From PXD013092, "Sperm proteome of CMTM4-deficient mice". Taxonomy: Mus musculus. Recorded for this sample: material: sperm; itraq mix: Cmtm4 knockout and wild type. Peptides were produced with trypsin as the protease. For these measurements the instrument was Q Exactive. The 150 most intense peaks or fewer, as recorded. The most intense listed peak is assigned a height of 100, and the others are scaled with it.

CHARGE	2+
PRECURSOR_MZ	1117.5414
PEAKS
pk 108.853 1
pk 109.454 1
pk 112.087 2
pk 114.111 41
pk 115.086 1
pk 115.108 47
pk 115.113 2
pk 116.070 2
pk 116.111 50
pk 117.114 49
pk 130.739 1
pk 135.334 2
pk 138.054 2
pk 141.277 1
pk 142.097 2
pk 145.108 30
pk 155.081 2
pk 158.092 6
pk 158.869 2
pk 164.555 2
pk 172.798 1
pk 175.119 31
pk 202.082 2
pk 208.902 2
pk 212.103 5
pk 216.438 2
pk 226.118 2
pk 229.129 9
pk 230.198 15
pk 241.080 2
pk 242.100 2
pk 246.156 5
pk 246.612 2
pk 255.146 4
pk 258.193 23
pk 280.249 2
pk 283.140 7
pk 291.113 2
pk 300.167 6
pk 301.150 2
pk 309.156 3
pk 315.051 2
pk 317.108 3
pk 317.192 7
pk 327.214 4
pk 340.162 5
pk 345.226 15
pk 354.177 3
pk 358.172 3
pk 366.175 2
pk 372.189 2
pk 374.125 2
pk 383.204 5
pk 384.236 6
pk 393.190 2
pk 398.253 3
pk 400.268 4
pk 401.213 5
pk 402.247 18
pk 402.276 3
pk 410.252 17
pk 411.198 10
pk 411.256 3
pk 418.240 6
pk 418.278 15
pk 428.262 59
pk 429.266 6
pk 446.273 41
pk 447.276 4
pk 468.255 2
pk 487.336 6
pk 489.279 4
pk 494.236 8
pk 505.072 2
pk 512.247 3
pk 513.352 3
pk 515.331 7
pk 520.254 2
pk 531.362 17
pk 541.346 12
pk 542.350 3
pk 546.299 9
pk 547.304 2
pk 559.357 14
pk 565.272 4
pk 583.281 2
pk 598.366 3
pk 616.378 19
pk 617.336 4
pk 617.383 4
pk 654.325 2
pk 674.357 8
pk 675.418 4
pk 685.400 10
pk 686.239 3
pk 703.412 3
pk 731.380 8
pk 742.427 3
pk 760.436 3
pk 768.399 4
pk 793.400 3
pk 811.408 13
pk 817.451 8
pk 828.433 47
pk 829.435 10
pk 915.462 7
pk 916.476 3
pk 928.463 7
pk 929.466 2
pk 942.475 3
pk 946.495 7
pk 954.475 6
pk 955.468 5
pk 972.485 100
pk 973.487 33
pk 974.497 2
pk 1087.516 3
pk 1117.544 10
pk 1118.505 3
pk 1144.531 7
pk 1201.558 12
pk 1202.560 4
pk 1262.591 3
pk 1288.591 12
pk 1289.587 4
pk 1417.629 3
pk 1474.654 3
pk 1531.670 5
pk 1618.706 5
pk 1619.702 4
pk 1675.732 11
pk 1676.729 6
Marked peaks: 112.087 (R-NH3 immonium) | 114.111 (reporter ion) | 115.108 (reporter ion) | 115.113 (reporter ion) | 116.111 (reporter ion) | 117.114 (reporter ion) | 145.108 (tag ion) | 155.081 (internal-PG) | 158.092 (y1-NH3+) | 175.119 (y1+) | 202.082 (internal-GSG) | 212.103 (internal-PGG) | 229.129 (y2-NH3+) | 230.198 (a1+) | 246.156 (y2+) | 258.193 (b1+) | 283.140 (internal-PGGA) | 300.167 (y3-NH3+) | 301.150 (internal-AGAT) | 317.108 (internal-SGGD) | 317.192 (y3+) | 327.214 (b2-H2O+) | 340.162 (internal-PGGAG) | 345.226 (b2+) | 401.213 (y4-NH3+) | 411.198 (internal-PGGAGA) | 418.240 (y4+) | 418.278 (a3+) | 428.262 (b3-H2O+) | 429.266 (b3-H2O+ iso1) | 446.273 (b3+) | 447.276 (b3+ iso1) | 489.279 (y5+) | 531.362 (a4+) | 541.346 (b4-H2O+) | 542.350 (b4-H2O+ iso1) | 546.299 (y6+) | 547.304 (y6+ iso1) | 559.357 (b4+) | 598.366 (b5-H2O+) | 616.378 (b5+) | 617.336 (y7+) | 617.383 (b5+ iso1) | 674.357 (y8+) | 675.418 (a6+) | 685.400 (b6-H2O+) | 703.412 (b6+) | 731.380 (y9+) | 742.427 (b7-H2O+) | 760.436 (b7+) | 811.408 (y10-NH3+) | 817.451 (b8+) | 828.433 (y10+) | 829.435 (y10+ iso1) | 915.462 (y11+) | 946.495 (b9+) | 954.475 (y12-H2O+) | 972.485 (y12+) | 973.487 (y12+ iso1) | 974.497 (y12+ iso2) | 1087.516 (y13+) | 1117.544 (p++) | 1144.531 (y14+) | 1201.558 (y15+) | 1202.560 (y15+ iso1) | 1262.591 (b13+) | 1288.591 (y16+) | 1289.587 (y16+ iso1) | 1417.629 (y17+) | 1474.654 (y18+) | 1531.670 (y19+) | 1618.706 (y20+) | 1619.702 (y20+ iso1) | 1675.732 (y21+) | 1676.729 (y21+ iso1)
Potential peptides:
  [+144.1021]-LSTLGSGGESGGDGSPGGAGATAAR: 99%
Elemental formula: C86[13C]3H148N29[15N]O37 | Intensity explained: 84% | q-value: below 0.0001 | From protein: Membrane-associated progesterone receptor component 2 (Pgrmc2, Q80UU9) | Location: 10-34 | Organism: Mus musculus | Neutral mass: 2233.068 Da | Order not shown by the fragments: none